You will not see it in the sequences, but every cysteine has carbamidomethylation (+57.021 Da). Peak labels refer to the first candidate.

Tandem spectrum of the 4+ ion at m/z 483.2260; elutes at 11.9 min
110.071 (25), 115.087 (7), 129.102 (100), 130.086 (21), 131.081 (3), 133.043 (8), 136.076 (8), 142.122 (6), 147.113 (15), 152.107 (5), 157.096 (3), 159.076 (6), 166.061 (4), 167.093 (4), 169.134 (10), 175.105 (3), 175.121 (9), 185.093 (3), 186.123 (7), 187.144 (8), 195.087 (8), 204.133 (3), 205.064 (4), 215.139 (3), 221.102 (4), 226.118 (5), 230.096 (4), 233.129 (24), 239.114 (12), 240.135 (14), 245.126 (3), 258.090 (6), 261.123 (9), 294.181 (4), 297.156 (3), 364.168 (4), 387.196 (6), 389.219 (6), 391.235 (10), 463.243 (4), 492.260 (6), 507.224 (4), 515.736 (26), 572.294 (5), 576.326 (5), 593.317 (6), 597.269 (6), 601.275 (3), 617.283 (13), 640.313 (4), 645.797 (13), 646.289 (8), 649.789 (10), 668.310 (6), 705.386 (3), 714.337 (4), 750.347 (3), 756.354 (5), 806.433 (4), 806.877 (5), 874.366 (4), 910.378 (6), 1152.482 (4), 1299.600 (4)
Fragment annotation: y1 +R (175.12); y3 3+ +GR (130.09); y5 3+ +QC (226.12); y6 2+ +P (387.20); y8 2+ +PC (515.74); y9 2+ +Y (597.27); y10 2+ +P (645.80); b2 +TH (239.11); b6 (640.31); y6-NH3 (756.35); y8-NH3 2+ (507.22); b2-H2O (221.10); int(KPY) (389.22); imm. H (110.07); imm. C(cam) (133.04); imm. Y (136.08)
Top hit: THSGEKPYPCPQCGRR
Posterior probability: 0.99
Modifications: only the fixed ones; Elemental formula: C79H124N28O25S2; Precursor mass error: +0.8 ppm; Intensity explained: 29%; Bond coverage: 8 of 15; Neutral mass: 1928.875 Da; Residues the ladder does not order: T1-H2, S3-K6, P9-C10, Q12-C13, G14-R15

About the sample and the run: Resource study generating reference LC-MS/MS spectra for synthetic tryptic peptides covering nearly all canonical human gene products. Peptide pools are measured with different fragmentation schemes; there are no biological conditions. Recorded for this sample: run type: standard. Fragment ions were generated by HCD. No biological sample was used; the peptides were synthesised.